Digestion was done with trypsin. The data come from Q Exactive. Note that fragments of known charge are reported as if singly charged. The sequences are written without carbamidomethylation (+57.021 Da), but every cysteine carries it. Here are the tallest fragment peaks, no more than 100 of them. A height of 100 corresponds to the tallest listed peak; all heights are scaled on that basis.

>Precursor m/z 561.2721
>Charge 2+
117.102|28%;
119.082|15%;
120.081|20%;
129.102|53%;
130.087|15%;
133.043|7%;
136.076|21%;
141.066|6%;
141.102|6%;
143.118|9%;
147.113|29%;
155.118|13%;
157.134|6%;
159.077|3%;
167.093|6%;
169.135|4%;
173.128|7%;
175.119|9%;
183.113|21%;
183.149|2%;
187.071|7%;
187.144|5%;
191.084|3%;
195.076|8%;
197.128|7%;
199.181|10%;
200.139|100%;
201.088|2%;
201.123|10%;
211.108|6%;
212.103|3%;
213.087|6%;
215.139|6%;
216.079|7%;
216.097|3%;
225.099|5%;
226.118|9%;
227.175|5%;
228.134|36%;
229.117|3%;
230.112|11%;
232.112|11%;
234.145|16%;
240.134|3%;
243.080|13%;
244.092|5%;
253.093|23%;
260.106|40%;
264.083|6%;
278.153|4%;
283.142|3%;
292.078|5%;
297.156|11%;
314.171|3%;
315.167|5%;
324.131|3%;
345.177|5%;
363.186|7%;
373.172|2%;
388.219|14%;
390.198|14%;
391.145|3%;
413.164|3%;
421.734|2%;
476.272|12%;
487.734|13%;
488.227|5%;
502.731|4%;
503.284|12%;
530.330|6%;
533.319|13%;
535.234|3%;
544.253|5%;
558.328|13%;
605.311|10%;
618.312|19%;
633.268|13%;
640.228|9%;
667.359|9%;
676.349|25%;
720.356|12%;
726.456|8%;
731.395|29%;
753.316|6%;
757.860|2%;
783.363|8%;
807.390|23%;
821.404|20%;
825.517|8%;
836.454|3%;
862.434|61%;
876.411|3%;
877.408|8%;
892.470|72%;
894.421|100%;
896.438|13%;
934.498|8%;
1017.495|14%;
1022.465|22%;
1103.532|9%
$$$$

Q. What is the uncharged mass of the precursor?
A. M = (m/z − 1.00728) × 2 = 1120.530 Da.

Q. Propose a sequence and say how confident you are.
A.
1. VCMLDINEK (prob. 99%)

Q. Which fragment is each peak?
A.
mz,ion
862.434,y7
129.102,y1-H2O
260.106,b2
147.113,y1
731.395,y6
1022.465,y8
618.312,y5
130.087,y1-NH3
390.198,y3
503.284,y4
232.112,a2
133.043,immonium C(cam)
502.731,y8-H2O^2+
391.145,b3
373.172,y3-NH3